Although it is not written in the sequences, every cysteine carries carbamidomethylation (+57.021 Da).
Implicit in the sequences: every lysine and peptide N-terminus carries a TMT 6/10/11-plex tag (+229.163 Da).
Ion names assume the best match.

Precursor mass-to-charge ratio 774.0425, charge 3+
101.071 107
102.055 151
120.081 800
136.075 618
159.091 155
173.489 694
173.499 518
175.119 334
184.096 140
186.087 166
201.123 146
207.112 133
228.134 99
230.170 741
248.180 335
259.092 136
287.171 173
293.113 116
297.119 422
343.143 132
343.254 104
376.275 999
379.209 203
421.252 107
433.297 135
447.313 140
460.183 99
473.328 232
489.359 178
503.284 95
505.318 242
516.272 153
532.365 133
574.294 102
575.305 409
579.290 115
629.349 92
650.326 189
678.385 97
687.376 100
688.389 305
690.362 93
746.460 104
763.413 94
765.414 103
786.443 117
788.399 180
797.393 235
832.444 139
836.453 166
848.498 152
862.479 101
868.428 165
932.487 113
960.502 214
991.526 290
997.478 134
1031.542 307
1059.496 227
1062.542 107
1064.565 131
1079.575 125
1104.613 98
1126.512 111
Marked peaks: y1+ at 175.119 | y4+ at 579.290 | y5+ at 650.326 | y6+ at 797.393 | y7+ at 868.428 | y8+ at 997.478 | y9+ at 1126.512 | b3+ at 575.305 | b4+ at 688.389 | b6+ at 832.444 | b7+ at 960.502 | b8+ at 1031.542 | imm. Q at 101.071 | imm. E at 102.055 | imm. F at 120.081 | imm. Y at 136.075 | cleaved tag at 230.170
Call: MVDLSGQAYEEAFAEFQR [firm]
Modifications: only the fixed ones
Elemental formula: C100[13C]4H155N24[15N]O33S
Calculated monoisotopic mass: 2319.1044 Da
Precursor error: +0.5 ppm
Share of listed intensity explained: 37%
Measured neutral mass: 2319.106 Da

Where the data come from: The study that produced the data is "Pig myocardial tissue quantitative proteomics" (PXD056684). The sample was taken from Sus scrofa domesticus. Recorded for this sample: strain: Large White; material: myocardial tissue. Enzymatic digestion was performed using trypsin. Recorded with HCD fragmentation (instrument: Orbitrap Fusion).